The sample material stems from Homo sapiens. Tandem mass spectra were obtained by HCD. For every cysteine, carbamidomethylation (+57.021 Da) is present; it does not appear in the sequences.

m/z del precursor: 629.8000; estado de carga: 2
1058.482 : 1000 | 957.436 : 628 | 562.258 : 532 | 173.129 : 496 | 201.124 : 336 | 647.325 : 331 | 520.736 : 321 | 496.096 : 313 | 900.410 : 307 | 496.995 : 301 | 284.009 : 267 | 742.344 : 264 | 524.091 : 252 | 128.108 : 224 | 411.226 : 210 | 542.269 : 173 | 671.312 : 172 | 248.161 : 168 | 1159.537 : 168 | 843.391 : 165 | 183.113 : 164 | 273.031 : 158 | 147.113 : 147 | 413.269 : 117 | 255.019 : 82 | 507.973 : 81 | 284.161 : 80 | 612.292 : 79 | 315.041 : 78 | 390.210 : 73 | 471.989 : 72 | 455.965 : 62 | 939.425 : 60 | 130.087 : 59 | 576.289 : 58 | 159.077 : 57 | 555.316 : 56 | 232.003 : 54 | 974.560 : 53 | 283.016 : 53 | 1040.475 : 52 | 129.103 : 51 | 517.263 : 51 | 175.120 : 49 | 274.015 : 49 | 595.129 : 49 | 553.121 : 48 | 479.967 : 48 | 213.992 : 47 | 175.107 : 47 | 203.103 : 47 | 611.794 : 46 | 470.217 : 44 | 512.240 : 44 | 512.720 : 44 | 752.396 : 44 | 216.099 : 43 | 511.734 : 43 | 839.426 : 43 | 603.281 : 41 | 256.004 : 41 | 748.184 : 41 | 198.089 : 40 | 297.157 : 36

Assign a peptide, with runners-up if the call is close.
#1 VTTGGTAEMYTK 99%

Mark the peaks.
129.103 -> y1-H2O+ | 130.087 -> y1-NH3+ | 147.113 -> y1+ | 159.077 -> int. TG | 173.129 -> a2+ | 175.107 -> int. TT-CO | 183.113 -> b2-H2O+ | 198.089 -> int. TGG-H2O | 201.124 -> b2+ | 203.103 -> int. TT | 216.099 -> int. TGG | 248.161 -> y2+ | 284.161 -> b3-H2O+ | 411.226 -> y3+ | 470.217 -> y9-H2O++ | 517.263 -> b6+ | 520.736 -> y10-H2O++ | 542.269 -> y4+ | 671.312 -> y5+ | 742.344 -> y6+ | 843.391 -> y7+ | 900.410 -> y8+ | 939.425 -> y9-H2O+ | 957.436 -> y9+ | 1040.475 -> y10-H2O+ | 1058.482 -> y10+ | 1159.537 -> y11+

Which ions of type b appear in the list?
b2 and b6.

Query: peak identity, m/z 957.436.
At m/z 957.436 the ion is y9+, which denotes the last 9 residues (GGTAEMYTK), charge 1+.

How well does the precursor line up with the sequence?
Theoretical m/z = 629.8028, thus error = -4.5 ppm.